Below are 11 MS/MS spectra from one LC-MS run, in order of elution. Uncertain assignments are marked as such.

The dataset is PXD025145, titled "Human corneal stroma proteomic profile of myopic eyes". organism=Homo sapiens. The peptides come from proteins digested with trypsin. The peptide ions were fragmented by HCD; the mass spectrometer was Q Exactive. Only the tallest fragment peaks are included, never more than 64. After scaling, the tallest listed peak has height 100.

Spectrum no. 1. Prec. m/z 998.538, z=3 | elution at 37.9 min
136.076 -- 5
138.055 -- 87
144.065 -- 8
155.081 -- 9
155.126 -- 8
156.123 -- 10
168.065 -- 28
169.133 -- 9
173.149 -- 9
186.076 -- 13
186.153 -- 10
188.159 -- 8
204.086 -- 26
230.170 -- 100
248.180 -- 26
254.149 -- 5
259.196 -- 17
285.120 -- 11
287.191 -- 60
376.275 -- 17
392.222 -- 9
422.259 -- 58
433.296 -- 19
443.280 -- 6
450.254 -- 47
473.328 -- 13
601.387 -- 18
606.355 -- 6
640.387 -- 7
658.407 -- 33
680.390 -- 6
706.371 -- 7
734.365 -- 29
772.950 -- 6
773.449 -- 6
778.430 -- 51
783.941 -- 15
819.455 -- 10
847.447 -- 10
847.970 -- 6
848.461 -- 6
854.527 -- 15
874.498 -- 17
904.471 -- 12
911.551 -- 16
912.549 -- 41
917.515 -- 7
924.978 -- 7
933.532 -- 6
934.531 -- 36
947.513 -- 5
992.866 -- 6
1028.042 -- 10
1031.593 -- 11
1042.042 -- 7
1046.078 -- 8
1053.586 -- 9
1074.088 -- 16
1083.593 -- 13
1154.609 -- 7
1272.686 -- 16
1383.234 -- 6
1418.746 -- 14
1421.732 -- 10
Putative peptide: (tmt)-GSSGDPGK(tmt)PGEAGN(deam)AGVPGQRGAPGK(tmt) (prob. 35%); (tmt)-GSSGDPGK(tmt)PGEAGNAGVPGQ(deam)RGAPGK(tmt) (prob. 20%); something unlisted (prob. 45%)
Same sequence; the site is what is uncertain.
Fragment annotation (top candidate):
y1 376.275
y2 433.296
y4 601.387
y5 658.407
b1 287.191
a1 259.196
precursor-17^3 992.866
intact tag 230.170

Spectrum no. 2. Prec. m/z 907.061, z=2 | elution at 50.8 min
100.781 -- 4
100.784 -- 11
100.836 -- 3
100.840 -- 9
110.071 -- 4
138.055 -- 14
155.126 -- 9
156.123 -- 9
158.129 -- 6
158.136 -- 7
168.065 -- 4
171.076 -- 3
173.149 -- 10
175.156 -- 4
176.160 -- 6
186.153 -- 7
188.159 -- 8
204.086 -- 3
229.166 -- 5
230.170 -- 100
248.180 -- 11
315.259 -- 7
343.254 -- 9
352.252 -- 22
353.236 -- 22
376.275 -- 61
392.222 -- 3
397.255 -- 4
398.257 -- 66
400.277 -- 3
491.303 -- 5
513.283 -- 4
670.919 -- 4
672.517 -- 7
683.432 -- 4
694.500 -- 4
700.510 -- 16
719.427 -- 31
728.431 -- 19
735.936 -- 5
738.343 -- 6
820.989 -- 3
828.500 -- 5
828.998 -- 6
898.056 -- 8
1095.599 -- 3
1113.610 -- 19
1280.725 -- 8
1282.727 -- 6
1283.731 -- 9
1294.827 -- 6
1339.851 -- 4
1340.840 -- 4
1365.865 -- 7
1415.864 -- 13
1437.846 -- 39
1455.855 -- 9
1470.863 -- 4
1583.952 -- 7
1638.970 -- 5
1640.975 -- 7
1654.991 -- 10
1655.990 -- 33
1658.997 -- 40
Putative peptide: (tmt)-LK(tmt)PYGALVDK(tmt) with a sodium ion in place of a proton (+21.982 Da); the site is not settled (prob. 35%); something unlisted (prob. 65%)
Fragment annotation:
y1 376.275
y2 513.283
y8 1113.610
y9 1470.863
y9^2 735.936
b1 343.254
b2 700.510
b9 1437.846
b9^2 719.427
y8-18 1095.599
a1 315.259
a2 672.517
precursor-18^2 898.056
intact tag 230.170

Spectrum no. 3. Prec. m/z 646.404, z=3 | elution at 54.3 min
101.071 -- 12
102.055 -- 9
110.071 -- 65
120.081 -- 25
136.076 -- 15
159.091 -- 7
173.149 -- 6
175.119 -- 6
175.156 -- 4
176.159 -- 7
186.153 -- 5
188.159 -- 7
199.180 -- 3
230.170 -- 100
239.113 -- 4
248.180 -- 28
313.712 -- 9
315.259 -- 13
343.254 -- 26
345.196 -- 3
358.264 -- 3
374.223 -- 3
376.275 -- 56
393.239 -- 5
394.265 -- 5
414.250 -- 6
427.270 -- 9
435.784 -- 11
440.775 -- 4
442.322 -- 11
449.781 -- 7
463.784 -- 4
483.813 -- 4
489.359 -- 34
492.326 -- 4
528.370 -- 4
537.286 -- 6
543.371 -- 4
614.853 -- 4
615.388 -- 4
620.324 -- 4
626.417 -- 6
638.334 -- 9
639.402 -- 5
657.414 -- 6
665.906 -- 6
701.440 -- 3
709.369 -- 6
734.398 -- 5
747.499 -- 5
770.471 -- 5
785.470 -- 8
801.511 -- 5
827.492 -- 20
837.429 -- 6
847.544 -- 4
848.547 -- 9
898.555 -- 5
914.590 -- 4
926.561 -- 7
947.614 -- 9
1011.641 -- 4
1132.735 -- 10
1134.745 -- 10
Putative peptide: K(tmt)GLEQLLVGGSHLK(tmt) (prob. 80%); (tmt)-KGLEQLLVGGSHLK(tmt) (prob. 20%)
Same sequence; the site is what is uncertain.
Fragment annotation (top candidate):
y1 376.275
y2 489.359
y3 626.417
y3^2 313.712
y5 770.471
y6 827.492
y6^2 414.250
y7 926.561
y7^2 463.784
b3 528.370
b4 657.414
b5 785.470
b5^2 393.239
b6 898.555
b6^2 449.781
b7 1011.641
y1-18 358.264
b4-18 639.402
b6-18^2 440.775
imm. Q 101.071
imm. E 102.055
imm. H 110.071
intact tag 230.170

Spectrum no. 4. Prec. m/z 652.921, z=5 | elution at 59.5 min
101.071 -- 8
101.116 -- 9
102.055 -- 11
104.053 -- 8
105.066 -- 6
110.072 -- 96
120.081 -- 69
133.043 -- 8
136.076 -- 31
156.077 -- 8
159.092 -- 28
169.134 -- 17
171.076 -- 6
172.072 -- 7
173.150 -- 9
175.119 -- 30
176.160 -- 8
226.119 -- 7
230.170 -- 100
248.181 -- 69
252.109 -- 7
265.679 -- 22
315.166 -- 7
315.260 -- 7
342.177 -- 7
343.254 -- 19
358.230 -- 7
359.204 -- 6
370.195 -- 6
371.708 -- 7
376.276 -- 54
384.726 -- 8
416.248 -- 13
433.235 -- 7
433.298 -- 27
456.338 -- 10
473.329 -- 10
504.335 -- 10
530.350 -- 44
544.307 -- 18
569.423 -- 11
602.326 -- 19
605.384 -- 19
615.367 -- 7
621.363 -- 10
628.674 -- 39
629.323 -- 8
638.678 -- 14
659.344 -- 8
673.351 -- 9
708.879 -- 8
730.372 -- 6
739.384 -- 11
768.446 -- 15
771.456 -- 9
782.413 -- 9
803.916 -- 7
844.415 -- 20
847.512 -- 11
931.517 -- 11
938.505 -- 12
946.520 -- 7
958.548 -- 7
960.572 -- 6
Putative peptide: (tmt)-WQEGNVFSC(cam)SVMHEALHNHYTQK(tmt) (prob. 85%); something unlisted (prob. 15%)
Fragment annotation:
y1 376.276
y2 504.335
y3 605.384
y4 768.446
y4^2 384.726
y11^2 803.916
b1 416.248
b2 544.307
b3 673.351
b4 730.372
b5 844.415
imm. Q 101.071
imm. E 102.055
imm. M 104.053
imm. H 110.072
imm. F 120.081
imm. C(cam) 133.043
imm. Y 136.076
imm. W 159.092
intact tag 230.170

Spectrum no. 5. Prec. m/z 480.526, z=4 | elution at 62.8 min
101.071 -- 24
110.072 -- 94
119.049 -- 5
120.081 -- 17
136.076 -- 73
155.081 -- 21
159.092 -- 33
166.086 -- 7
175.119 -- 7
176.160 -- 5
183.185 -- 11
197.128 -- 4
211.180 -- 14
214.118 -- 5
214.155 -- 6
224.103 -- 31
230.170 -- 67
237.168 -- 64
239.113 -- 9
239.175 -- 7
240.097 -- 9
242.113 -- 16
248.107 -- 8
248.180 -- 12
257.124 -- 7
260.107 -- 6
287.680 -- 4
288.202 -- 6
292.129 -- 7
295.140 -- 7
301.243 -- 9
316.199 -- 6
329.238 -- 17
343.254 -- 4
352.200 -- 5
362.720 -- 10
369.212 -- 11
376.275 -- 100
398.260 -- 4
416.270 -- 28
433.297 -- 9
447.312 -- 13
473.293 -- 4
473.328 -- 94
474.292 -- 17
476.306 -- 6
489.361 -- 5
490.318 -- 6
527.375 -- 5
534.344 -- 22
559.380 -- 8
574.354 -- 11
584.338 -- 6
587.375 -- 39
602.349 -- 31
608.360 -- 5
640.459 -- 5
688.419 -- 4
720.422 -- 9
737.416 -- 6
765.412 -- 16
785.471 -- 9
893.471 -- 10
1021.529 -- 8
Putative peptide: (tmt)-VSWYQQPPGTAPK(tmt) with an M+2 precursor (prob. 90%)
Fragment annotation:
y1 376.275
y2 473.328
y2^2 237.168
b1 329.238
b2 416.270
b3 602.349
b4 765.412
b5 893.471
b6 1021.529
b2-18 398.260
b3-18 584.338
a1 301.243
a3 574.354
a4 737.416
internal PG 155.081
internal QQ 257.124
internal YQ 292.129
imm. Q 101.071
imm. Y 136.076
imm. W 159.092
intact tag 230.170

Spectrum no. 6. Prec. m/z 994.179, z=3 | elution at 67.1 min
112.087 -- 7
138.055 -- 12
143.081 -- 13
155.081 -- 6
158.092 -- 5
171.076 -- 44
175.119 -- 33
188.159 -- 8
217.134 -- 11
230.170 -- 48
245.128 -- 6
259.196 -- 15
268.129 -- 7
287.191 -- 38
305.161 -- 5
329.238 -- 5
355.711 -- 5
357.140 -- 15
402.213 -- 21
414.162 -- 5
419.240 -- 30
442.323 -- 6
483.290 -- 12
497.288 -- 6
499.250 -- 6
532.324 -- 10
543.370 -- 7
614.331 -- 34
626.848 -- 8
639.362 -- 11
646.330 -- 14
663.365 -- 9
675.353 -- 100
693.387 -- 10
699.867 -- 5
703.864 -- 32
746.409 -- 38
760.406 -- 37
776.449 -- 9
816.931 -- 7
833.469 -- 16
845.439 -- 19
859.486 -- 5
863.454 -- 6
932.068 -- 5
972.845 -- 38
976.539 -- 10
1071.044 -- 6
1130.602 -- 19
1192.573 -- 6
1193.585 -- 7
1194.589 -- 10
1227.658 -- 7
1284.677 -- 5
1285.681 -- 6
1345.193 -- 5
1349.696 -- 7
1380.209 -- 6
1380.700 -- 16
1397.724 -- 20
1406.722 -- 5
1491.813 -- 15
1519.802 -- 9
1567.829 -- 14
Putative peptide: (tmt)-GPP(ox)GRP(ox)GLP(ox)GADGLP(ox)GPP(ox)GTM(ox)LMLPFR (prob. 55%); something unlisted (prob. 45%)
Fragment annotation:
y1 175.119
y3 419.240
y4 532.324
y5 663.365
y6 776.449
y10 1194.589
y11^2 646.330
b1 287.191
b3 497.288
b5^2 355.711
b12 1349.696
b12^2 675.353
b13 1406.722
b13^2 703.864
b14 1519.802
b14^2 760.406
b15^2 816.931
b16^2 845.439
y1-17 158.092
y2-17 305.161
y3-17 402.213
y7-64 859.486
y10-64 1130.602
y11-64 1227.658
y11-64^2 614.331
y12-64 1284.677
y13-64 1397.724
y15-64 1567.829
b5-17 693.387
b7-17 863.454
b8-17 976.539
a1 259.196
a14 1491.813
precursor-64^3 972.845
internal P(ox)G-28 143.081
internal GP 155.081
internal P(ox)G 171.076
internal PF-28 217.134
internal PF 245.128
internal PP(ox)G 268.129
internal P(ox)GAD 357.140
internal P(ox)GADG 414.162
imm. R-17 112.087
intact tag 230.170
y12-64 isotope 1285.681

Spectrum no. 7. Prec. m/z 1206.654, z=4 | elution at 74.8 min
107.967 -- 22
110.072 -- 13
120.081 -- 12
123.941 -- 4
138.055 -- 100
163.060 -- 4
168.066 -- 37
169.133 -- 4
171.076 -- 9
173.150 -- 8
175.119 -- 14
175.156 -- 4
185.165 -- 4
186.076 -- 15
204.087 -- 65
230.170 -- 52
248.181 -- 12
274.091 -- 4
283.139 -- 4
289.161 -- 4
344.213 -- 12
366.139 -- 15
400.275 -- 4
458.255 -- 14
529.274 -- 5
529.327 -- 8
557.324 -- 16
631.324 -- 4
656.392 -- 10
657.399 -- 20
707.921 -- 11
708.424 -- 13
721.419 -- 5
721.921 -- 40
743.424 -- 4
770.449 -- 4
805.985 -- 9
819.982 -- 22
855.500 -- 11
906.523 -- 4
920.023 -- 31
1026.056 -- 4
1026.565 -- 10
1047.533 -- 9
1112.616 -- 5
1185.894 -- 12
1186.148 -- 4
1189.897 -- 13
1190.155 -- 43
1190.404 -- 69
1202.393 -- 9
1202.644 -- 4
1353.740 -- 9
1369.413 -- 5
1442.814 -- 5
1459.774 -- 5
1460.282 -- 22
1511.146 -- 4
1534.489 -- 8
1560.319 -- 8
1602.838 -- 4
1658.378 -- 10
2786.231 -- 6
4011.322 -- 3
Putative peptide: (tmt)-NNVVSVNK(tmt)EPVAEPDIM(ox)ATNGVVHVITNVLQPPANRPQER with an M+3 precursor (prob. 55%); (tmt)-NNVVSVNK(tmt)EPVAEPDIM(ox)ATN(deam)GVVHVITNVLQPPANRPQER with an M+2 precursor (prob. 30%); (tmt)-NNVVSVNK(tmt)EPVAEP(ox)DIMATNGVVHVITNVLQPPANRPQER with an M+3 precursor (prob. 5%)
Fragment annotation (top candidate):
y1 175.119
y4 529.274
y20^2 1112.616
b1 344.213
b2 458.255
b3 557.324
b4 656.392
b5 743.424
b8^2 657.399
b9^2 721.921
b10^2 770.449
b11^2 819.982
b12^2 855.500
b13^2 920.023
b15^2 1026.056
y9-17 1047.533
y14-17 1602.838
a3 529.327
precursor-64^4 1189.897
internal PAN 283.139
imm. H 110.072
intact tag 230.170
b15^2 isotope 1026.565
precursor-64^4 isotope 1190.155
precursor-64^4 2nd isotope 1190.404

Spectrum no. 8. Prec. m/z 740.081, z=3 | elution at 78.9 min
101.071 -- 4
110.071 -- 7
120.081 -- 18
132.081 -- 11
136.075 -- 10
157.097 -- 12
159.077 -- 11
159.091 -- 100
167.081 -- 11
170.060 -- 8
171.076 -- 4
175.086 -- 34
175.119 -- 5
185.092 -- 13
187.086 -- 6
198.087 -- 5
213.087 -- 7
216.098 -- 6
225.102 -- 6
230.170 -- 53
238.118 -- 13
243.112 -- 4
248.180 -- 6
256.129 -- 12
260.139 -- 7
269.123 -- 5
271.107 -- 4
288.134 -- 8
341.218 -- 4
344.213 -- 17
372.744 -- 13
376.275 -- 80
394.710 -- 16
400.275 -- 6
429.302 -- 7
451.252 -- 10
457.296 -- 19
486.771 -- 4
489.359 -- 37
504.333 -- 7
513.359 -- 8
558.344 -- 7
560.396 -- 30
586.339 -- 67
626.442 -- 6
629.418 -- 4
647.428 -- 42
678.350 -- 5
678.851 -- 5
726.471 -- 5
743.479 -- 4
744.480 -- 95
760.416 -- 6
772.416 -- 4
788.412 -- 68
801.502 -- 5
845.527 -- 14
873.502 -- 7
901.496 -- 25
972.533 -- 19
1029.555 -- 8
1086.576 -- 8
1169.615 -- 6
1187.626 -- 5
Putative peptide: (tmt)-NLEW(ox)IAGGTWTPSALK(tmt) (prob. 75%); something unlisted (prob. 25%)
Fragment annotation:
y1 376.275
y2 489.359
y3 560.396
y4 647.428
y5 744.480
y5^2 372.744
y6 845.527
b1 344.213
b2 457.296
b3 586.339
b4 788.412
b5 901.496
b6 972.533
b7 1029.555
b8 1086.576
b9 1187.626
y4-18 629.418
y5-18 726.471
b9-18 1169.615
a2 429.302
a3 558.344
a4 760.416
a5 873.502
internal PS-28 157.097
internal GT 159.077
internal PS-18 167.081
internal PS 185.092
internal GGT-18 198.087
internal GGT 216.098
internal PSA-18 238.118
internal PSA 256.129
internal TW-28 260.139
internal TW 288.134
imm. W 159.091
intact tag 230.170

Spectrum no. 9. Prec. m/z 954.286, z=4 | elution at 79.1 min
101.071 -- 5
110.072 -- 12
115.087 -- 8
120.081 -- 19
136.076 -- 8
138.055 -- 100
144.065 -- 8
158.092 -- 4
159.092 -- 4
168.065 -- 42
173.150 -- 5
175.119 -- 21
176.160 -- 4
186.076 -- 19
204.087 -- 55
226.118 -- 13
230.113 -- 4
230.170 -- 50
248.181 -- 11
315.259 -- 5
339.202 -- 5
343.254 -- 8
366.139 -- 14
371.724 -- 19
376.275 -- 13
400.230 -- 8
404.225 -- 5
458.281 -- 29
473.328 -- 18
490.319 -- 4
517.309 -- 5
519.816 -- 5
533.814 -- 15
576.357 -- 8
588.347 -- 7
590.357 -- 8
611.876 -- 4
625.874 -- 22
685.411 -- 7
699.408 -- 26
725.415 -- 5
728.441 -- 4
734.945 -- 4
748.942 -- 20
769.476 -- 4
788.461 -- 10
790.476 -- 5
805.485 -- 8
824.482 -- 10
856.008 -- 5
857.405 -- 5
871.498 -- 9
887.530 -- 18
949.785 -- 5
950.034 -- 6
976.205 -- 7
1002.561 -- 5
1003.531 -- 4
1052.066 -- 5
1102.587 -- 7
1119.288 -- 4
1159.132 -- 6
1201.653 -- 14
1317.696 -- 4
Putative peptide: (tmt)-LDQRVPQIAFVITGGK(tmt)SVEDAQDVSLALTQR with an M+1 precursor (prob. 99%)
Fragment annotation:
y1 175.119
y3 404.225
y4 517.309
y5 588.347
y7 788.461
y8 887.530
y9 1002.561
y11 1201.653
y18^2 1052.066
y19^2 1102.587
y20^2 1159.132
y29^3 1119.288
b1 343.254
b2 458.281
b4^2 371.724
b7^2 533.814
b8^2 590.357
b9^2 625.874
b10^2 699.408
b11^2 748.942
b12^2 805.485
b13^2 856.008
b20^3 871.498
b23^3 976.205
y1-17 158.092
b4-17 725.415
b5-17 824.482
a1 315.259
precursor-17^4 949.785
internal PQ 226.118
internal TQ 230.113
internal PQI 339.202
imm. Q 101.071
imm. F 120.081
intact tag 230.170
precursor-17^4 isotope 950.034

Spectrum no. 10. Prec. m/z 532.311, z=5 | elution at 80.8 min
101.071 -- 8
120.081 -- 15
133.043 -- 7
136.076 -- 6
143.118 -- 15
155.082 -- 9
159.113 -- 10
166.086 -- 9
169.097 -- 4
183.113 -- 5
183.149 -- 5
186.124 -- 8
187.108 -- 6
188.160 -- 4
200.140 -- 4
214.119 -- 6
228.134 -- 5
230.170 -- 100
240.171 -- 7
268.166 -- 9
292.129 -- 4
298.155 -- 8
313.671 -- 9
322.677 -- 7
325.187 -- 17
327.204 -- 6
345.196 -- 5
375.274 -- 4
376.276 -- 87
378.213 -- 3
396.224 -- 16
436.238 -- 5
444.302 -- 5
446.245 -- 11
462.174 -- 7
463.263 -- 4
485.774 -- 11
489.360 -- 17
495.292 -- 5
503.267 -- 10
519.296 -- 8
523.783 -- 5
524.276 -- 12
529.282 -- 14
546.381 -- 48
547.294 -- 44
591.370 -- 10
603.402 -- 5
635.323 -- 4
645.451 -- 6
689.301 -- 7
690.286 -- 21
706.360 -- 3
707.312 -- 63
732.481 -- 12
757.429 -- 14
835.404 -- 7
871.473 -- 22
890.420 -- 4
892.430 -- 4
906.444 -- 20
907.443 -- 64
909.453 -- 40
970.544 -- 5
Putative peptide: (tmt)-DTTPLNVLC(cam)SPGIQVVSVGIK(tmt) with an M+2 precursor (prob. 99%)
Fragment annotation:
y1 376.276
y2 489.360
y3 546.381
y4 645.451
y5 732.481
b1 345.196
b2 446.245
b3 547.294
b5 757.429
b6 871.473
b7 970.544
b3-18 529.282
a3 519.296
internal PGI 268.166
internal PLN 325.187
internal LNV 327.204
internal PGIQ 396.224
internal PGIQV 495.292
imm. Q 101.071
imm. C(cam) 133.043
intact tag 230.170

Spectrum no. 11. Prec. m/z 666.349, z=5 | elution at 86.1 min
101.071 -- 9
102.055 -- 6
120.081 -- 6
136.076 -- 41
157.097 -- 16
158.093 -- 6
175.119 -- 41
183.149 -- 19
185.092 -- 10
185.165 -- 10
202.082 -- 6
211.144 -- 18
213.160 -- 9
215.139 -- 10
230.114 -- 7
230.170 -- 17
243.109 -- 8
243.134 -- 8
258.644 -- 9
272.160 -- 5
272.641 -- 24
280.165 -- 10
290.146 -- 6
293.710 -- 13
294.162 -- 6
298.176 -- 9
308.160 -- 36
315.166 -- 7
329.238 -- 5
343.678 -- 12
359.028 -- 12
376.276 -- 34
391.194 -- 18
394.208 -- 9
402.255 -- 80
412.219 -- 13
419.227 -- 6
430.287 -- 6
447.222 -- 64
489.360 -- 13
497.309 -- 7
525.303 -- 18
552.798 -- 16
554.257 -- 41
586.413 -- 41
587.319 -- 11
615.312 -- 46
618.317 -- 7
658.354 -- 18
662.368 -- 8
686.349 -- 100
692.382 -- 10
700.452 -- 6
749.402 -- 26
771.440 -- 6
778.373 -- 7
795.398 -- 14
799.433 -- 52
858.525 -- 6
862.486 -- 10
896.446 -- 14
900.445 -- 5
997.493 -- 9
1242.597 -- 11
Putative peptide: (tmt)-GC(cam)PAALPLSNLYETLGVVGSTTTQLYTDR with an M+1 precursor (prob. 90%)
Fragment annotation:
y1 175.119
y2 290.146
y3 391.194
y4 554.257
y6 795.398
y7 896.446
y8 997.493
y11 1242.597
b2 447.222
b4 615.312
b5 686.349
b6 799.433
y1-17 158.093
y6-17 778.373
a2 419.227
a4 587.319
a5 658.354
a6 771.440
internal GV 157.097
internal LP-28 183.149
internal SN 202.082
internal LP 211.144
internal TL 215.139
internal TQ 230.114
internal TLG 272.160
internal PLS-18 280.165
internal PLS 298.176
internal LSN 315.166
internal PLSN 412.219
internal PLSNL 525.303
imm. Q 101.071
imm. E 102.055
imm. Y 136.076
intact tag 230.170